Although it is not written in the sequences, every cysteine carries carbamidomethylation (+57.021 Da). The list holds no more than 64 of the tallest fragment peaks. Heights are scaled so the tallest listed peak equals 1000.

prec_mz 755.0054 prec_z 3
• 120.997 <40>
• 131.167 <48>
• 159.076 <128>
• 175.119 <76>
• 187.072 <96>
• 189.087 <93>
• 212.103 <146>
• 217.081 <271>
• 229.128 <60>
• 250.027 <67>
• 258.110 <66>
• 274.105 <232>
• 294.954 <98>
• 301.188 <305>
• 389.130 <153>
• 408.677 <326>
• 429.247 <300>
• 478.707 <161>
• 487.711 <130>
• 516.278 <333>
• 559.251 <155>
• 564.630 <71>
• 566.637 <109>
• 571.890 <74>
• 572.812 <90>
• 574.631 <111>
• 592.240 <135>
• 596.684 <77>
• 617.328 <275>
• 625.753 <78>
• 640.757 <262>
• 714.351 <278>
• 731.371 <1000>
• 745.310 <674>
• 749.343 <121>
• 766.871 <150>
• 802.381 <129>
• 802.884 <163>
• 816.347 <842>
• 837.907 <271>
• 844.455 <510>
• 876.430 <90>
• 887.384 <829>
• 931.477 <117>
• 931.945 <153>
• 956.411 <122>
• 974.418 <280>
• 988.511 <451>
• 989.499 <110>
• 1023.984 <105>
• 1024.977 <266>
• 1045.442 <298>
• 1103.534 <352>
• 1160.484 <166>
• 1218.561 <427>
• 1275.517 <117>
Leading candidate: RSEGEGEAASADDGSLNTSGAGPK
Estimated probability: 0.99
Mods: none
Monoisotopic mass: 2261.9996 Da
Bond coverage: 15 of 23
Protein match: BRISC and BRCA1-A complex member 1 (BABAM1, Q9NWV8)
Species: Homo sapiens
Order taken from the database: R1-E5, G6-E7, G20-A21, G22-K24
Fragment assignments: 301.188 is y3; 429.247 is y5; 516.278 is y6; 617.328 is y7; 731.371 is y8; 844.455 is y9; 931.477 is y10; 988.511 is y11; 1103.534 is y12; 1218.561 is y13; 559.251 is b5; 745.310 is b7; 816.347 is b8; 408.677 is b8++; 887.384 is b9; 974.418 is b10; 487.711 is b10++; 1045.442 is b11; 1160.484 is b12; 1275.517 is b13; 714.351 is y8-NH3; 956.411 is b10-H2O; 478.707 is b10-H2O++; 749.343 is precursor-NH3+++; 159.076 is internal-AS; 187.072 is internal-EG; 189.087 is internal-TS; 217.081 is internal-SE; 258.110 is internal-GEA; 274.105 is internal-SEG; 389.130 is internal-SADD

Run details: The material is from Homo sapiens. The spectra were recorded with HCD fragmentation.